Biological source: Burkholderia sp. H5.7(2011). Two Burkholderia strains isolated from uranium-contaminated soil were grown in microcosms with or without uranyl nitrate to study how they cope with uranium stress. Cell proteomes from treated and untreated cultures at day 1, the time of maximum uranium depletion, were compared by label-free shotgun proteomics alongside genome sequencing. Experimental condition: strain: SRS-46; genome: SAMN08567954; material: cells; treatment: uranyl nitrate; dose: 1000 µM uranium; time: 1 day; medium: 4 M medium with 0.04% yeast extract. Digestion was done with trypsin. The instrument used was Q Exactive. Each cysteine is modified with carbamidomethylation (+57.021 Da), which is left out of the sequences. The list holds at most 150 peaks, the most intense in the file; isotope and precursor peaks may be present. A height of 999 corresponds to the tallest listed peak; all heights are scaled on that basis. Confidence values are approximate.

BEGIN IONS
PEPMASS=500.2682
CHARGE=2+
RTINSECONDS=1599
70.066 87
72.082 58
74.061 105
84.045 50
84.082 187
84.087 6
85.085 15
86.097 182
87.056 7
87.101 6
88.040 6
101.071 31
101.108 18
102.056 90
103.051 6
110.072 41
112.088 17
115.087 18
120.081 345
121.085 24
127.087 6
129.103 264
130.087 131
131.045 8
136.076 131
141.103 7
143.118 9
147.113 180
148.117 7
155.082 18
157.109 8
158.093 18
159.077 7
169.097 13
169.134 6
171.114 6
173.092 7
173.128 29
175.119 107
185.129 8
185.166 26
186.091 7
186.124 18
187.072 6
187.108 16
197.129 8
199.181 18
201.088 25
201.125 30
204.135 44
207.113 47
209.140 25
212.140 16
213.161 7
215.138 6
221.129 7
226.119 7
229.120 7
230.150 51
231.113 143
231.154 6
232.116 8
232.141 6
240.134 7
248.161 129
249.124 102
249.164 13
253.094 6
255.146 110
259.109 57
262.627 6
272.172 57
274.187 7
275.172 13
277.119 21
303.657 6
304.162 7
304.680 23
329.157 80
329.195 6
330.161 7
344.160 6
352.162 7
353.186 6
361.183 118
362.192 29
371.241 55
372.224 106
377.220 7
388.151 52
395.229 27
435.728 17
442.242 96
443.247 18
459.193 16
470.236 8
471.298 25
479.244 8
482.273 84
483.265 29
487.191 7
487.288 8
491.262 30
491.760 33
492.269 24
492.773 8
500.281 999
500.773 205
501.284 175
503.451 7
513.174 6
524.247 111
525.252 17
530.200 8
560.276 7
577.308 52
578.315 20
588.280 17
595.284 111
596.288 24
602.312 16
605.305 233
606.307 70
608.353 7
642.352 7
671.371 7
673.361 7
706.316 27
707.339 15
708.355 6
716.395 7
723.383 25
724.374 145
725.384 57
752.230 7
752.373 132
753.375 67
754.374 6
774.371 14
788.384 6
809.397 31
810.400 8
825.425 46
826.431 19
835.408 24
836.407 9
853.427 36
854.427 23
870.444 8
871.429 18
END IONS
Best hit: RGDLYFTK
How sure: very high
Mods: none
Formula: C46H70N12O13
Calculated monoisotopic mass: 998.5185 Da
Error: +3.3 ppm
Matched intensity: 42%
Bonds covered: 5 of 7
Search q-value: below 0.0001
Fragment ions: {"147.113": "y1 +K", "248.161": "y2 +T", "395.229": "y3 +F", "671.371": "y5 +LY", "329.157": "b3 +RGD", "442.242": "b4 +L", "605.305": "b5 +Y", "752.373": "b6 +F", "853.427": "b7 +T", "129.103": "y1-H2O", "130.087": "y1-NH3", "230.150": "y2-H2O", "377.220": "y3-H2O", "588.280": "b5-NH3", "835.408": "b7-H2O", "577.308": "a5", "724.374": "a6", "825.425": "a7", "491.262": "prec-H2O++", "74.061": "T immonium", "84.082": "K-NH3 immonium", "86.097": "L/I immonium", "88.040": "D immonium", "101.108": "K immonium", "112.088": "R-NH3 immonium", "120.081": "F immonium", "136.076": "Y immonium", "85.085": "K-NH3 immonium iso1", "87.101": "L/I immonium iso1", "121.085": "F immonium iso1", "148.117": "y1 iso1", "231.154": "y2-H2O iso1", "249.164": "y2 iso1", "330.161": "b3 iso1", "443.247": "b4 iso1", "491.760": "prec-H2O++ iso1", "578.315": "a5 iso1", "606.307": "b5 iso1", "753.375": "b6 iso1", "754.374": "b6 iso2", "826.431": "a7 iso1", "836.407": "b7-H2O iso1", "854.427": "b7 iso1"}